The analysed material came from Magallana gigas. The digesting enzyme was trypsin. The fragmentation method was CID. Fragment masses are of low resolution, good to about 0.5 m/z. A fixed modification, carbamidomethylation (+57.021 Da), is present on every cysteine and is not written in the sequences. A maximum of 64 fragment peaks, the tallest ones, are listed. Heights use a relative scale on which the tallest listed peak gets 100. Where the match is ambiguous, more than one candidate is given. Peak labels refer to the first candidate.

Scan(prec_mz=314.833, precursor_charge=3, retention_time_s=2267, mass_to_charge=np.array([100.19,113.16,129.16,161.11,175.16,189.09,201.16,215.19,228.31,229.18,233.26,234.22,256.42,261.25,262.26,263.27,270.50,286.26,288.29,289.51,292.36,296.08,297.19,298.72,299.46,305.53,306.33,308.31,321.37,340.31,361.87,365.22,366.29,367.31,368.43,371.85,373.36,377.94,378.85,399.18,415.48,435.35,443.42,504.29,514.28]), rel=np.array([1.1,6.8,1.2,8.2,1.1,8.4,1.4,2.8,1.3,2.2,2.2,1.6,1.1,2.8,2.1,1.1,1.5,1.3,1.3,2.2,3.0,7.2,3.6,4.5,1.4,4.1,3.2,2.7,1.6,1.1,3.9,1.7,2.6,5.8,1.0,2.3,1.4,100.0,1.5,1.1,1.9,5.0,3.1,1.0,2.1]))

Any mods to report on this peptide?
No.

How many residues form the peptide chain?
Residue count: 8.

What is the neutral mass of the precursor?
941.477 Da; that is (m/z − 1.00728) times 3.

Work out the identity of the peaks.
377.94 -> y6++ | 443.42 -> y7++ | 189.09 -> b2 | 161.11 -> a2

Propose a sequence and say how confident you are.
GMLHLESR (99%)

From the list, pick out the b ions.
b2.

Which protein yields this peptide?
Receptor protein-tyrosine kinase (A0A8W8I5B9), residues 1026 to 1033; it is shared, with other genes numbering 4.

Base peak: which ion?
The identity of the m/z 377.94 peak is y6++: the last 6 residues (LHLESR), charge 2+.